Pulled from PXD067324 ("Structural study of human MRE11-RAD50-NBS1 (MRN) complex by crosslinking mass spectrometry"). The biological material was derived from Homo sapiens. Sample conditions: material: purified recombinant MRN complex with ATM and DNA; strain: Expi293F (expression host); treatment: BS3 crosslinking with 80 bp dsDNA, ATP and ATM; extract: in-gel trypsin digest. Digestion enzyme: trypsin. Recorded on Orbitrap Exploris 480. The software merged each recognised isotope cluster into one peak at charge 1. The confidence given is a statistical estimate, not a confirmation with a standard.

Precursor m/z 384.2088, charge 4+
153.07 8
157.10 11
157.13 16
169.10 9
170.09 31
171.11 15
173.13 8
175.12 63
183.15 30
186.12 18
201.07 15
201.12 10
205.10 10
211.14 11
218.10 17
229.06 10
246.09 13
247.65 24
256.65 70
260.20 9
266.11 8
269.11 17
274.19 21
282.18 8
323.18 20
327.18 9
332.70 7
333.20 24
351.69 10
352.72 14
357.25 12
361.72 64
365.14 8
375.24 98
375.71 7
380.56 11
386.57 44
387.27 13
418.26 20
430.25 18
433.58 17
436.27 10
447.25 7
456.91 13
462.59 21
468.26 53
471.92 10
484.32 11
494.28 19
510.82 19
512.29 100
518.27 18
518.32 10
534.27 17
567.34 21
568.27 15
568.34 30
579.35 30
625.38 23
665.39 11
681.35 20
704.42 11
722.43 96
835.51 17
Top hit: MNMHK[Carbamidomethyl]IPLHTVR (confidence 80%); or MNMH[Carbamidomethyl]KIPLHTVR (confidence 5%)
Protein: Double-strand break repair protein MRE11 (MRE11, P49959) | Residues: 294-305 | Protein's organism: Homo sapiens | Precursor neutral mass: 1532.806 Da
Assignments (first sequence): y1 (175.12) | y2 (274.19) | y3 (375.24) | y4 (512.29) | y4 2+ (256.65) | y5 (625.38) | y6 (722.43) | y6 2+ (361.72) | y7 (835.51) | y7 2+ (418.26) | y8 2+ (510.82) | y9 2+ (579.35) | y9 3+ (386.57) | y10 3+ (430.25) | y11 3+ (468.26) | b2 (246.09) | y4-H2O (494.28) | y4-H2O 2+ (247.65) | y6-H2O (704.42) | y6-H2O 2+ (352.72) | b2-NH3 (229.06) | a2 (218.10) | internal TV-CO (173.13) | internal IP-CO (183.15) | internal TV (201.12) | internal IP (211.14) | internal MH (269.11) | internal HK[Carbamidomethyl] (323.18) | internal HK[Carbamidomethyl]I (436.27) | internal NMHK[Carbamidomethyl] (568.27)